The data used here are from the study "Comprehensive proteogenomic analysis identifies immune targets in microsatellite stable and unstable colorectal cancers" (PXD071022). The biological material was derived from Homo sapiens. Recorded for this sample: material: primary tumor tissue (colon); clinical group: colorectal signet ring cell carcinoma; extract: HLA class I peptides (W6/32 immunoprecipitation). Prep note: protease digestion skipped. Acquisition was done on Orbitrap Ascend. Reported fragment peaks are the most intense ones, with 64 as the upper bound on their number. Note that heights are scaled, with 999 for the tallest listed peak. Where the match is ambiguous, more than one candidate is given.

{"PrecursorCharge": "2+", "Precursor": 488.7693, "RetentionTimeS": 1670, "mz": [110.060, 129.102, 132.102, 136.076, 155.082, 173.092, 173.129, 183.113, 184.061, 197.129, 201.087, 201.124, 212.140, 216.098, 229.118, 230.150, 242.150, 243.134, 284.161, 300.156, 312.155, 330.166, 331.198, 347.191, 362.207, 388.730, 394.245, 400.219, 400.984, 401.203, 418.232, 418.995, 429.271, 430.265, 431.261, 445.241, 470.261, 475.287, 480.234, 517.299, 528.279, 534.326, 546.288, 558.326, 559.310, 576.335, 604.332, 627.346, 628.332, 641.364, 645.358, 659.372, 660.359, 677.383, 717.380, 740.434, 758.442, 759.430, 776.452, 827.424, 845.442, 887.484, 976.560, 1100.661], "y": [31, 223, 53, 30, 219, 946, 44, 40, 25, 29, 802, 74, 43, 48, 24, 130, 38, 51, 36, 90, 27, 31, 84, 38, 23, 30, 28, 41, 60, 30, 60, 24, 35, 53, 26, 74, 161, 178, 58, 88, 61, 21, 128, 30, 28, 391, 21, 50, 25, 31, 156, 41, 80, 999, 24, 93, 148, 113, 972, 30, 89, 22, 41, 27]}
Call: AEVTTKSQI
Chance of being right: 0.99
Other possibilities: nothing close
Modifications: none
Elemental formula: C41H73N11O16
Error: +0.4 ppm
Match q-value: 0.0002
Protein: X-ray repair cross-complementing protein 5 (XRCC5, P13010)
Position in protein: 520-528
Precursor neutral mass: 975.524 Da
Order not fixed by the main ion series: A1-E2
Fragment annotation:
132.102	y1+
173.092	a2+
173.129	internal-VT-CO
183.113	internal-VT-H2O
201.087	b2+
201.124	internal-VT
212.140	internal-TK-H2O
216.098	internal-SQ
229.118	internal-EV
230.150	internal-TK
242.150	y2-H2O+
243.134	y2-NH3+
300.156	b3+
330.166	y3-NH3+
331.198	internal-TTK
347.191	y3+
388.730	y7++
401.203	b4+
418.232	internal-TTKS
430.265	internal-VTTK
445.241	internal-TKSQ
475.287	y4+
558.326	y5-H2O+
559.310	y5-NH3+
576.335	y5+
659.372	y6-H2O+
660.359	y6-NH3+
677.383	y6+
717.380	b7+
758.442	y7-H2O+
759.430	y7-NH3+
776.452	y7+
827.424	b8-H2O+
845.442	b8+
887.484	y8-H2O+